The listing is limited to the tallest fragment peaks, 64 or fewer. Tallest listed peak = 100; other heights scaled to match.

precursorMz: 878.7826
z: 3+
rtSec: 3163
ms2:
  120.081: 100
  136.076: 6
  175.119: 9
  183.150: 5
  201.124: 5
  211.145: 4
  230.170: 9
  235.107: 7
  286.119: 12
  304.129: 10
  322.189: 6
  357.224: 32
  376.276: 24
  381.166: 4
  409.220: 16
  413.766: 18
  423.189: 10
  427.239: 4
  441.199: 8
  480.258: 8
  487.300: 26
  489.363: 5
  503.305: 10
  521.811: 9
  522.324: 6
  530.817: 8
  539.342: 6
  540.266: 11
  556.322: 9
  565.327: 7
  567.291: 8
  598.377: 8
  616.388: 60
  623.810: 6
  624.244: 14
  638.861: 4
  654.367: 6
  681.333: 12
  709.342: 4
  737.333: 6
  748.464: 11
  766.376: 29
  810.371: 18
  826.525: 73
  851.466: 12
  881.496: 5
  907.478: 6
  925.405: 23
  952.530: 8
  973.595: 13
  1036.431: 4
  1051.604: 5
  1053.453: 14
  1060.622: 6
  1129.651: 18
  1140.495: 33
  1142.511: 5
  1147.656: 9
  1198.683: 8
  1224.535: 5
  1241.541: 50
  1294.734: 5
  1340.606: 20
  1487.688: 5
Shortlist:
- [+229.1629]-SVSLPIFSSFVTSQDENSASFR (99%)
PTMs: a TMT 6/10/11-plex tag on the N-terminus; Formula: C114[13C]4H181N28[15N]O39; Theoretical neutral mass: 2633.3176 Da; Precursor error: +3.2 ppm; Cleavages seen: 18 of 21; Order taken from the database: S1-S3, P5-I6
Marked peaks: 120.081 imm. F | 175.119 y1+ | 183.150 LP-CO internal | 201.124 SL internal | 211.145 LP internal | 230.170 whole tag | 235.107 FS internal | 322.189 y2+ | 409.220 y3+ | 480.258 y4+ | 503.305 b3+ | 567.291 y5+ | 598.377 b4-H2O+ | 616.388 b4+ | 681.333 y6+ | 810.371 y7+ | 826.525 b6+ | 925.405 y8+ | 973.595 b7+ | 1036.431 y9-NH3+ | 1053.453 y9+ | 1060.622 b8+ | 1129.651 b9-H2O+ | 1140.495 y10+ | 1147.656 b9+ | 1241.541 y11+ | 1294.734 b10+ | 1340.606 y12+ | 1487.688 y13+

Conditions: This sample is of Rattus norvegicus origin. Conditions of this sample: material: adenohypophysis; multiplexed conditions: negative control and GnRH (gonadorelin) treated. The peptides come from proteins digested with trypsin. These are HCD spectra acquired on Q Exactive HF.